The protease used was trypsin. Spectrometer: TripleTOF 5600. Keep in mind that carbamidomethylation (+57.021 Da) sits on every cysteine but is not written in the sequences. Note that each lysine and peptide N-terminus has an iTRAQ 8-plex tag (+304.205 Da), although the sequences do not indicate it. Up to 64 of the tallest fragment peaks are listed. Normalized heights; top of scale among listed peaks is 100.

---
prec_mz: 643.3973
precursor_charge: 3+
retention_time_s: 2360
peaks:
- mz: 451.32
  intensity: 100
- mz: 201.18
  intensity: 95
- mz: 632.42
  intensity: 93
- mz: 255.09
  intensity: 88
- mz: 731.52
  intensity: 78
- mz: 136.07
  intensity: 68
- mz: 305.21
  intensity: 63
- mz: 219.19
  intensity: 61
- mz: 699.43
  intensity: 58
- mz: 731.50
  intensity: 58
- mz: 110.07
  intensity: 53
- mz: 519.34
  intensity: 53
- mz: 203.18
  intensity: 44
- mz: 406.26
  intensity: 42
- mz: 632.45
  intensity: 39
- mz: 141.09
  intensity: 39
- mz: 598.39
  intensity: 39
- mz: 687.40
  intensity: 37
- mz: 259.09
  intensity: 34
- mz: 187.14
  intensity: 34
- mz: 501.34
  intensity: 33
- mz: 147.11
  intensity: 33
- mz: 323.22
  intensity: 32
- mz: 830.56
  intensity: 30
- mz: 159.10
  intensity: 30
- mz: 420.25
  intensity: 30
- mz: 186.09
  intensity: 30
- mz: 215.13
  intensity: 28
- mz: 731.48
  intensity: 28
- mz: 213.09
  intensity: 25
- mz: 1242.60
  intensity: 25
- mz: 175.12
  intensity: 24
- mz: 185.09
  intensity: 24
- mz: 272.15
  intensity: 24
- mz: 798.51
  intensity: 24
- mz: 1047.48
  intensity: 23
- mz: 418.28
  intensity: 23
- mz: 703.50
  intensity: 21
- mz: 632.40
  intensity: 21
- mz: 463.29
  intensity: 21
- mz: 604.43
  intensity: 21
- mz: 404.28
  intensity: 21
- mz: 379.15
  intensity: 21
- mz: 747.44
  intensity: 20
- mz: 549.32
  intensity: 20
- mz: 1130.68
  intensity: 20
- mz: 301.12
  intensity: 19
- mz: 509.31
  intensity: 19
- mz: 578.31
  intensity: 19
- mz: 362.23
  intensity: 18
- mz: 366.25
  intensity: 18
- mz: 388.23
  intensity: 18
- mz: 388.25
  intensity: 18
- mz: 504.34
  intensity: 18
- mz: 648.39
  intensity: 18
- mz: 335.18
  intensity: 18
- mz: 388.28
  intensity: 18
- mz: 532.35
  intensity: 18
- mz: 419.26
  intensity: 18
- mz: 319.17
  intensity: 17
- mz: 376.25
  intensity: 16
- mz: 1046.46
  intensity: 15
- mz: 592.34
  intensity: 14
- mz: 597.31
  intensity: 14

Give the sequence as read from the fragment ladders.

For precursor m/z 643.3973 and charge 3+: neutral mass 1927.170 Da.

y ladder from the C-terminus, baseline water + proton = 19.018:
y1 451.32: +432.30 = K(+304.21)
y2 598.39: +147.07 = F
y3 699.43: +101.04 = T
y4 798.51: +99.08 = V
Subtract the last y ion from the whole peptide (MH+): 1129.67 = a stretch of undetermined residues

b series, reading in from the N-terminus, initial value a proton (1.007):
b1 406.26: +405.25 = T with the terminal +304.21
b2 519.34: +113.08 = L/I
b3 632.42: +113.08 = L/I
b4 731.50: +99.08 = V
b5 830.56: +99.06 = V
b ion 1130.68: +300.12 = a mass that would fit H + Y, or N + W

Sequence with mass gaps: TLLVV{300.12}VTFK. Any L could be I.

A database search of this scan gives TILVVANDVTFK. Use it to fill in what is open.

300.12: AND, 300.107 by calculation
The peptide's calculated mass is 1927.160 Da.

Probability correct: 0.99
Annotated peaks:
ion	m/z
y1	451.32
b3	632.42
y3	699.43
b4	731.50
b2	519.34
b1	406.26
y2	598.39
b2-H2O	501.34
b5	830.56
y4	798.51
a4	703.50
a3	604.43
b8	1130.68
AND internal	301.12